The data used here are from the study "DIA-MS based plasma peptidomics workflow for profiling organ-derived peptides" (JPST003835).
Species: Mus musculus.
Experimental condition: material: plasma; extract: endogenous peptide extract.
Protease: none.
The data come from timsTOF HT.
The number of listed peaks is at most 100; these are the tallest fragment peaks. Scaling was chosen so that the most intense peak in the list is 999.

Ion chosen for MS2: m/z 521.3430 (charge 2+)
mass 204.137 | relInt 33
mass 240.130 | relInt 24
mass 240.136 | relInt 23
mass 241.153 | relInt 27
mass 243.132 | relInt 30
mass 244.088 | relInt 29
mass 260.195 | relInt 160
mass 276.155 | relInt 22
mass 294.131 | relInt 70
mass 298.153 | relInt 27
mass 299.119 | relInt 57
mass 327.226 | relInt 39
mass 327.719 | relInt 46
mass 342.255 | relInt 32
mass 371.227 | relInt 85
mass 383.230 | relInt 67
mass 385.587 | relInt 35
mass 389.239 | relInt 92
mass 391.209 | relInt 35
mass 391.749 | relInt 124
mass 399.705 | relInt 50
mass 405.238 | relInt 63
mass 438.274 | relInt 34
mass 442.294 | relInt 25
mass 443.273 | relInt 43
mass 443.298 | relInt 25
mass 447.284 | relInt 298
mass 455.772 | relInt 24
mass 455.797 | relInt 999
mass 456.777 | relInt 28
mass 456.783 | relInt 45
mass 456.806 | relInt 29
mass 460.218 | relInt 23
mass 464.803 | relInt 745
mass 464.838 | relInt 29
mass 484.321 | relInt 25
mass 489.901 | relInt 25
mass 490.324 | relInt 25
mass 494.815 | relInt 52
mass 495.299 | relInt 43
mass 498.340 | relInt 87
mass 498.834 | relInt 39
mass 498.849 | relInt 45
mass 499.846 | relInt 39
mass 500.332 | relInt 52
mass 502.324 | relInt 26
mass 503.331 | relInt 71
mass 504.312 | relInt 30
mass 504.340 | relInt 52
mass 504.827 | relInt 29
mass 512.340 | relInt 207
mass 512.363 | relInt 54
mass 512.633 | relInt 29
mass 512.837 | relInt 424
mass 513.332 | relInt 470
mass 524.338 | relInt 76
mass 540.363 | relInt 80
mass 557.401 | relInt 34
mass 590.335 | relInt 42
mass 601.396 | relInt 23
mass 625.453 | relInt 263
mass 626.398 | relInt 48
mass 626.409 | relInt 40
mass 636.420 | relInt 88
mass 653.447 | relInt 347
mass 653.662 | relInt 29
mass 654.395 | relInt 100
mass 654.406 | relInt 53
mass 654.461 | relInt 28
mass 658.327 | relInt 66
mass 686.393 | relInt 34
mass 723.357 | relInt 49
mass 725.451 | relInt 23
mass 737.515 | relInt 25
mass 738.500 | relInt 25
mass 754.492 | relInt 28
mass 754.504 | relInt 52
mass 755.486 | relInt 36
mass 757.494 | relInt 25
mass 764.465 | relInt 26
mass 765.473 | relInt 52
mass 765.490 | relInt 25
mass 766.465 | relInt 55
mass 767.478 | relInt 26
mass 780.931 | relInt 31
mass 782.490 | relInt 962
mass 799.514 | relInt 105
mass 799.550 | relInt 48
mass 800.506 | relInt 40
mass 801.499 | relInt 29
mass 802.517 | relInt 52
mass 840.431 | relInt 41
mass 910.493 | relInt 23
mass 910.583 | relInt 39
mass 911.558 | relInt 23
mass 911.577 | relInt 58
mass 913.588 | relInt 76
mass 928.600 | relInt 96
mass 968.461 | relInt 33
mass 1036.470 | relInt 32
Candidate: KGVRVLEKL (near certain)
Formula: C47H88N14O12 | Calculated monoisotopic mass: 1040.6706 Da | Precursor error: +0.8 ppm | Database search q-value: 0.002 | Organism: Mus musculus | Measured neutral mass: 1040.671 Da
Peak assignments: 455.797 (b8²⁺), 782.490 (b7), 653.447 (b6), 447.284 (b8-NH3²⁺), 625.453 (a6), 512.340 (parent-H2O²⁺), 260.195 (y2), 391.749 (b7²⁺), 389.239 (y3), 636.420 (b6-NH3), 371.227 (y3-H2O), 540.363 (b5), 913.588 (y8), 327.226 (b6²⁺), 910.583 (b8), 754.492 (a7), 502.324 (y4), 757.494 (y6), 601.396 (y5)